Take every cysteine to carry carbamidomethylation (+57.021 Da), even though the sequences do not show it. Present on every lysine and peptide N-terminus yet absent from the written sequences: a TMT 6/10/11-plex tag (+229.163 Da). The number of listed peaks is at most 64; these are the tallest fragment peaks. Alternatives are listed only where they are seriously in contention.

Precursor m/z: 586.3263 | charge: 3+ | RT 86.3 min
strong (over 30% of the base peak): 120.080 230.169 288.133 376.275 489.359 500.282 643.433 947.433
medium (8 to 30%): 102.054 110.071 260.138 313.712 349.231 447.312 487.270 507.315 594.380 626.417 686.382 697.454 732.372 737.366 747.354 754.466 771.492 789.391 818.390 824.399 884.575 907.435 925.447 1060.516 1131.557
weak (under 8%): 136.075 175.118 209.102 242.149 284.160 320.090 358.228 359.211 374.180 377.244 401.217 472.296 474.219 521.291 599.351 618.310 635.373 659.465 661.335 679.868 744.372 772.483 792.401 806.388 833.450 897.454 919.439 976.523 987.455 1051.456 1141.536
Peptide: EQMEAEIAHLK
P(correct): 99%
Also possible: none
Modified residues: only the fixed ones; Chemical formula: C71[13C]8H131N17[15N]2O23S; Theoretical neutral mass: 1755.9595 Da; Error: -1.4 ppm; Share of listed intensity explained: 47%; Backbone bonds with an ion: 10 of 10; From protein: Ribosome receptor lysine/proline rich domain-containing protein (KTN1, A0ABI7YP03); Species: Felis catus; Neutral mass: 1755.957 Da; Residues the ladder does not order: none
Peak identities:
immonium E 102.054
immonium H 110.071
internal AH 209.102
cleaved tag 230.169
y3^2 313.712
y4^2 349.231
b1 359.211
y1 376.275
b2 487.270
y2 489.359
b3 618.310
y3 626.417
y4 697.454
b4 747.354
b5 818.390
a6 919.439
b6 947.433
b7 1060.516
b8 1131.557

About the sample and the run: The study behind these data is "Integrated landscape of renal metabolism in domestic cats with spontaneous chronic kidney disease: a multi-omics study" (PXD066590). Biological source: Felis catus. Digestion of the proteins employed trypsin. Data acquired on Orbitrap Fusion Lumos.